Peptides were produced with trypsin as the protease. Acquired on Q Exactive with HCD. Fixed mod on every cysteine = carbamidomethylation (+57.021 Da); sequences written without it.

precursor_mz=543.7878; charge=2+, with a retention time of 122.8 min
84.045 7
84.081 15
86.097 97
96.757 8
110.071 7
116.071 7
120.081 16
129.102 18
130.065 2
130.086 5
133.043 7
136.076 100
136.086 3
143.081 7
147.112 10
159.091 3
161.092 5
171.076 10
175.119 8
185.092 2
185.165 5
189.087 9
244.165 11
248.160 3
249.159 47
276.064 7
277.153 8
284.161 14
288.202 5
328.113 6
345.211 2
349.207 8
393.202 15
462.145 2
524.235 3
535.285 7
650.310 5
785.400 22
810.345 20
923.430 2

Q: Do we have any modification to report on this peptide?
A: No, none to report.

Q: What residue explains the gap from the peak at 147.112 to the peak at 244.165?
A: That is a gap of 97.053, so it matches proline (P) (residue mass 97.053).

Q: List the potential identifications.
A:
1. STLPDDITPK, 0.99

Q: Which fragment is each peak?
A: {"84.081": "immonium K-NH3", "86.097": "immonium L/I", "129.102": "y1-H2O", "130.086": "y1-NH3", "147.112": "y1", "161.092": "a2", "171.076": "b2-H2O", "189.087": "b2", "244.165": "y2", "284.161": "b3-H2O", "328.113": "internal PDD", "345.211": "y3", "393.202": "y7 2+", "785.400": "y7"}
Probable second peptide in the scan: YLCDWTTK, 2+, precursor 543.75. Ions: y2 248.160, b2 277.153, y3 349.207, y4 535.285, y5 650.310, y6 810.345, y7 923.430